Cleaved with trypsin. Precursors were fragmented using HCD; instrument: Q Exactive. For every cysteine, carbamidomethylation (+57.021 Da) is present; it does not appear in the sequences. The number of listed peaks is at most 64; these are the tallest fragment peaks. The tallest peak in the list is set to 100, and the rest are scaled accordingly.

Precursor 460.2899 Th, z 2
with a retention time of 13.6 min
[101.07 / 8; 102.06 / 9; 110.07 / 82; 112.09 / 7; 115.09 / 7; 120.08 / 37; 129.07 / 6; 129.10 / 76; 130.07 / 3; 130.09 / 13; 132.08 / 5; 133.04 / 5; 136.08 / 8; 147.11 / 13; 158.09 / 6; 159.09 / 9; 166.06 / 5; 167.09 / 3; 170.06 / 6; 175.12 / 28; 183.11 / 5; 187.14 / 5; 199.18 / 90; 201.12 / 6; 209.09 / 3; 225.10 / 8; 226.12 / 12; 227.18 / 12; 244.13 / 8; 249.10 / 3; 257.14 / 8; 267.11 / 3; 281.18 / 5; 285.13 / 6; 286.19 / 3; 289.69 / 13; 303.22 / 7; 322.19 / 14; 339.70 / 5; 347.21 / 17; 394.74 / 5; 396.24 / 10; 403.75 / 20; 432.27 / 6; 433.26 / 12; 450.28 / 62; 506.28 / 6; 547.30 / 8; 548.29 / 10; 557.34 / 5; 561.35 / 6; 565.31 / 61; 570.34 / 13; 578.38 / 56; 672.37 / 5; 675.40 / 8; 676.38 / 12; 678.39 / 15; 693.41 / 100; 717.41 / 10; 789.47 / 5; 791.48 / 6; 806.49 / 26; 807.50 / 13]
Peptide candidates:
1. LLDKFRK (confidence 0.99)
Molecular formula: C43H74N12O10 | Precursor mass error: +0.2 ppm | Matched intensity: 60% | Bonds covered: 6 of 6 | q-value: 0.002 | Source protein: Translation initiation factor IF-2, mitochondrial (MTIF2, P46199) | Protein positions: 196-202 | Protein's organism: Homo sapiens | Observed mass: 918.565 Da | Order taken from the database: none
Peak labels:
| m/z | ion |
|---|---|
| 112.09 | Imm-R-NH3 |
| 120.08 | Imm-F |
| 129.10 | y1-H2O |
| 130.09 | y1-NH3 |
| 147.11 | y1 |
| 199.18 | a2 |
| 227.18 | b2 |
| 244.13 | int(DK) |
| 281.18 | y4-NH3++ |
| 286.19 | y2-NH3 |
| 289.69 | y4++ |
| 303.22 | y2 |
| 347.21 | y5++ |
| 394.74 | y6-H2O++ |
| 403.75 | y6++ |
| 432.27 | y3-H2O |
| 433.26 | y3-NH3 |
| 450.28 | y3 |
| 547.30 | int(DKFR) |
| 561.35 | y4-NH3 |
| 578.38 | y4 |
| 675.40 | y5-H2O |
| 676.38 | y5-NH3 |
| 693.41 | y5 |
| 789.47 | y6-NH3 |
| 806.49 | y6 |